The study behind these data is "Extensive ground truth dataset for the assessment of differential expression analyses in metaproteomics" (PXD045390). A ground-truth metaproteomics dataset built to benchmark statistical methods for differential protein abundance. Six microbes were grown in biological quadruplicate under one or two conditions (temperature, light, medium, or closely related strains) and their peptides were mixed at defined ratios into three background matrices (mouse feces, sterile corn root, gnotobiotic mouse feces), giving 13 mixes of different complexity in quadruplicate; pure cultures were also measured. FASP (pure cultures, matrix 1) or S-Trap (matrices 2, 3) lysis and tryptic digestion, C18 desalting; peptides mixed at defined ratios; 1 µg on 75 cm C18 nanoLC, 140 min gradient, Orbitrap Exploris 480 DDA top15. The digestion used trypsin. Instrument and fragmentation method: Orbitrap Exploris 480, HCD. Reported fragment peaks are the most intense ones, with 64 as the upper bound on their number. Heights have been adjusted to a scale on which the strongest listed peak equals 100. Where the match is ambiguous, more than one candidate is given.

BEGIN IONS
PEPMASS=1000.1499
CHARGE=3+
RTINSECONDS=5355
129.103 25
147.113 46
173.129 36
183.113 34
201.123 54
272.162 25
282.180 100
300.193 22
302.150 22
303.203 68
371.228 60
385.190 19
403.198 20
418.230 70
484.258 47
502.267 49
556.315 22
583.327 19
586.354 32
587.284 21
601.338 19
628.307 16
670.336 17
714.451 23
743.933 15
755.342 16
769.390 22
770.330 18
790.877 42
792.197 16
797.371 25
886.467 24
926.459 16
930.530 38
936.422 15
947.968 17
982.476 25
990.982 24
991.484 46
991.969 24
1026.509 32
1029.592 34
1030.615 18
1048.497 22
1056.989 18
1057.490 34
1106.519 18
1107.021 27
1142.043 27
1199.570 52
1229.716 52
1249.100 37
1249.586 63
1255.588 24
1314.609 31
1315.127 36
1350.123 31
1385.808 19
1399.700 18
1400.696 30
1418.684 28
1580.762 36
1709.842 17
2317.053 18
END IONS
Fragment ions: 147.113 (y1) | 303.203 (y3) | 418.230 (y4) | 797.371 (y7) | 1026.509 (y9) | 1255.588 (y11) | 1580.762 (y14) | 790.877 (y14^2+) | 947.968 (y17^2+) | 991.484 (y18^2+) | 1056.989 (y19^2+) | 1106.519 (y20^2+) | 1142.043 (y21^2+) | 1199.570 (y22^2+) | 1249.100 (y23^2+) | 1314.609 (y24^2+) | 1350.123 (y25^2+) | 201.123 (b2) | 300.193 (b3) | 371.228 (b4) | 502.267 (b5) | 601.338 (b6) | 886.467 (b9) | 1418.684 (b14) | 129.103 (y1-H2O) | 982.476 (y18-H2O^2+) | 1048.497 (y19-NH3^2+) | 183.113 (b2-H2O) | 282.180 (b3-H2O) | 484.258 (b5-H2O) | 583.327 (b6-H2O) | 769.390 (b8-H2O) | 1400.696 (b14-H2O) | 173.129 (a2) | 272.162 (internal TVA) | 403.198 (internal TVAM) | 1057.490 (y19^2+ isotope) | 1107.021 (y20^2+ isotope)
Hits:
1. VTVAMVDAVMSGKEPEVNDTKTYDN[Deamidated]GVK [99%]
Modifications: deamidation on N25
Chemical formula: C127H208N32O47S2
Monoisotopic mass: 2997.4311 Da
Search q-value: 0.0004
Order taken from the database: V1-T2, G12-E14, P15-V17, N18-D19, T20-K21, T22-D24, G26-V27